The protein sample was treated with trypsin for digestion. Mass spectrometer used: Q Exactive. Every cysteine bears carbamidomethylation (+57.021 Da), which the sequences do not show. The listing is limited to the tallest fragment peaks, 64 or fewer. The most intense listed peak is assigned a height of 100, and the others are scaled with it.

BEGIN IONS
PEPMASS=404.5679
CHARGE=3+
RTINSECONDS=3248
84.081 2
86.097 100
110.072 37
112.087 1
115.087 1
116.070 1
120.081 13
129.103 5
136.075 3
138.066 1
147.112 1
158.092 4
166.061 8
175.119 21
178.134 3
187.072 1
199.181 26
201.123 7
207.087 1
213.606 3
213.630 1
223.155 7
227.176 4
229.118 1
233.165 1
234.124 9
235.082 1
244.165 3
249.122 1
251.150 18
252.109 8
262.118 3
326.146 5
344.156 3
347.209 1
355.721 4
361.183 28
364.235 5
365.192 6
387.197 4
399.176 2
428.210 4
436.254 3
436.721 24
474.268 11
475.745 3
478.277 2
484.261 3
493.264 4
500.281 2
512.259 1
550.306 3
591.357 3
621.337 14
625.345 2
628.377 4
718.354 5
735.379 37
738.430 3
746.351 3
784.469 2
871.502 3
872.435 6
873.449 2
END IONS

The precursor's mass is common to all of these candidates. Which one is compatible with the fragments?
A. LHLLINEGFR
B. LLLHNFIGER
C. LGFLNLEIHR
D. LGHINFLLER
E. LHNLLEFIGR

Option B: LLLHNFIGER. Matched fragment ions of the b and y series: 4 for A, 11 for B, 1 for C, 1 for D and 6 for E.

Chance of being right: 99%
Interpreted peaks: 175.119: y1 | 361.183: y3 | 474.268: y4 | 621.337: y5 | 735.379: y6 | 872.435: y7 | 436.721: y7 2+ | 493.264: y8 2+ | 227.176: b2 | 591.357: b5 | 738.430: b6 | 158.092: y1-NH3 | 344.156: y3-NH3 | 718.354: y6-NH3 | 428.210: y7-NH3 2+ | 484.261: y8-H2O 2+ | 199.181: a2 | 187.072: internal GE | 223.155: internal LH-CO | 234.124: internal NF-CO | 251.150: internal LH | 252.109: internal HN | 262.118: internal NF | 364.235: internal LLH | 365.192: internal LHN | 399.176: internal HNF | 478.277: internal LLHN | 512.259: internal LHNF | 86.097: imm(L/I) | 110.072: imm(H) | 112.087: imm(R-NH3) | 120.081: imm(F)
Likely interfering peptide: IDISGVKLPDR (3+, m/z 404.90): 229.118: b2 | 387.197: y3 | 500.281: y4 | 628.377: y5 | 784.469: y7 | 871.502: y8